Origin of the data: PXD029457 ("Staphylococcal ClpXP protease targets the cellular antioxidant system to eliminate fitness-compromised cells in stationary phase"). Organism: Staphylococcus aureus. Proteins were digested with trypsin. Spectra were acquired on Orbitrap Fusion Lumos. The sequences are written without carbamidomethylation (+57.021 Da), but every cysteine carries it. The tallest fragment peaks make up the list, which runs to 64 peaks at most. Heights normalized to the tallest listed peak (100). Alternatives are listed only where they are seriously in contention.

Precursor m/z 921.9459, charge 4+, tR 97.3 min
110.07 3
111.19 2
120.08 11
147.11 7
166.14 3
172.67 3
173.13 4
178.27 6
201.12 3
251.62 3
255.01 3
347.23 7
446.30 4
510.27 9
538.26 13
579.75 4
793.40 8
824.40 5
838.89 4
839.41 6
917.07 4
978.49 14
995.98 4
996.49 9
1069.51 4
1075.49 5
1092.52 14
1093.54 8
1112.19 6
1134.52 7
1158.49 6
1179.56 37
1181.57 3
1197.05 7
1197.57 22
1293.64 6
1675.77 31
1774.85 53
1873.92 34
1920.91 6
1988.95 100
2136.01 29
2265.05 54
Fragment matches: 147.11 y1 +K, 347.23 y3 +TV, 446.30 y4 +V, 793.40 y6 +W(+31.99)E, 978.49 y8 +GQ, 1092.52 y9 +N, 1179.56 y10 +S, 201.12 b2 +SI, 538.26 b5 +EAH, 1675.77 b15, 1774.85 b16 +V, 1873.92 b17 +V, 1988.95 b18 +D, 2136.01 b19 +F, 2265.05 b20 +E, 1197.05 b21(2+) +Q, 1075.49 y9-NH3, 996.49 y17-H2O(2+), 173.13 a2, 510.27 a5, 110.07 imm. H, 120.08 imm. F
Call: SIEAHPNATVQFNHEVVDFEQLSNGQW(+31.99)EVTVK - probable, 85%
Modified residues: dioxidation on W27
Formula: C162H242N44O55
Theoretical neutral mass: 3683.7492 Da
Precursor error: +1.4 ppm
Explained intensity: 80%
Backbone bonds with an ion: 16 of 31
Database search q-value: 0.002
Neutral mass: 3683.754 Da